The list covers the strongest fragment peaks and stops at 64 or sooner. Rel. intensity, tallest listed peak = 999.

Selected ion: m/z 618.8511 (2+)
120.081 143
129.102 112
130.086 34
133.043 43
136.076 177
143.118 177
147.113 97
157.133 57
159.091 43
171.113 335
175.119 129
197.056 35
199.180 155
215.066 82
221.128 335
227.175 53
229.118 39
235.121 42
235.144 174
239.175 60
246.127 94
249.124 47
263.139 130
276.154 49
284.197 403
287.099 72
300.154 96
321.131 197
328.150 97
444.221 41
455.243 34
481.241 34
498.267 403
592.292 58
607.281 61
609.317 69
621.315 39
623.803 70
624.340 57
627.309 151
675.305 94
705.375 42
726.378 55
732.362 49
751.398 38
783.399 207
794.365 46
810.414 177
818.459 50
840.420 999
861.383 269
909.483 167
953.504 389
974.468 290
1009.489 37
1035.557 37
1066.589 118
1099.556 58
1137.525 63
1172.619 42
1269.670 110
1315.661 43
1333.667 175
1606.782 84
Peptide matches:
1. AVLLGGVEPPER: 0.60
2. AVLIGGVEPPER: 0.40
The sequence fits with Ile and with Leu.
Neutral mass: 1235.688 Da
Marked peaks under the best match:
a2: 143.12
b2: 171.11
y1: 175.12
internal LL-CO: 199.18
internal LL: 227.18
internal VE: 229.12
b3: 284.20
y4-NH3: 481.24
y4: 498.27
y5: 627.31
y6: 726.38
y7: 783.40
y8: 840.42
y9: 953.50
y10: 1066.59

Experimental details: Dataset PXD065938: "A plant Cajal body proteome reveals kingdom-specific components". organism=Nicotiana benthamiana. Conditions of this sample: material: leaf nuclear fractions and isolated Cajal bodies; extract: fluorescence-activated sorted nuclei and particles, crosslink reversed; method: label-free, Orbitrap Exploris 480, top20 HCD; pooled peak list. enzyme=trypsin. Charge deconvolution was applied to those fragments whose charge was readable.